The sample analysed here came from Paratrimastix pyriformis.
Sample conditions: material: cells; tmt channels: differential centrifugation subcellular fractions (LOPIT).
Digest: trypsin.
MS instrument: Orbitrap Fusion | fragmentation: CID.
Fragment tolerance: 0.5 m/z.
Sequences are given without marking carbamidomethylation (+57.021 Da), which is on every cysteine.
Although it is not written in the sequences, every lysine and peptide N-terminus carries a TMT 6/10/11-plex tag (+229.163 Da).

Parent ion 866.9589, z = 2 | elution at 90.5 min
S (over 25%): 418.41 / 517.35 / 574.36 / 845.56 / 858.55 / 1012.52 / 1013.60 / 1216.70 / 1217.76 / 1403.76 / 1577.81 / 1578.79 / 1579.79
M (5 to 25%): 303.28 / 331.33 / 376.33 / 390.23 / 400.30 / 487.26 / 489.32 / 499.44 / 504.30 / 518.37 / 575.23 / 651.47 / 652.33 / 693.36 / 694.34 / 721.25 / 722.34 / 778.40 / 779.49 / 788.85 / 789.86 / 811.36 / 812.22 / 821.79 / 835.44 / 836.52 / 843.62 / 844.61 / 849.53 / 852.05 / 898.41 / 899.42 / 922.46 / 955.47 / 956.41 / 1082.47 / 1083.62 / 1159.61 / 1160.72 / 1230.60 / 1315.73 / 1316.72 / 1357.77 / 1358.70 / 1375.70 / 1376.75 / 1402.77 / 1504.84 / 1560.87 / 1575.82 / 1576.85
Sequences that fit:
- TSVGFGGSCFQK	0.99
Mods: only the fixed ones
Elemental formula: C71[13C]8H123N17[15N]2O22S
Theoretical neutral mass: 1731.9020 Da
Error: +0.7 ppm
Matched intensity: 35%
Backbone bonds with an ion: 11 of 11
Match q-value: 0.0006
Protein match: UDP-glucose 6-dehydrogenase (PAPYR_48, A0ABQ8UUQ9)
Species: Paratrimastix pyriformis
Precursor neutral mass: 1731.903 Da
Order taken from the database: none
Peak labels: y1 = 376.33 | y2 = 504.30 | y3 = 651.47 | y4 = 811.36 | y5 = 898.41 | y6 = 955.47 | y7 = 1012.52 | y8 = 1159.61 | y9 = 1216.70 | y10 = 1315.73 | y11 = 1402.77 | b1 = 331.33 | b2 = 418.41 | b3 = 517.35 | b4 = 574.36 | b6 = 778.40 | b7 = 835.44 | b8 = 922.46 | b9 = 1082.47 | b11 = 1357.77 | y2-NH3 = 487.26 | b2-H2O = 400.30 | b3-H2O = 499.44 | a1 = 303.28 | a2 = 390.23 | a3 = 489.32 | b3 isotope = 518.37 | b4 isotope = 575.23 | y3 isotope = 652.33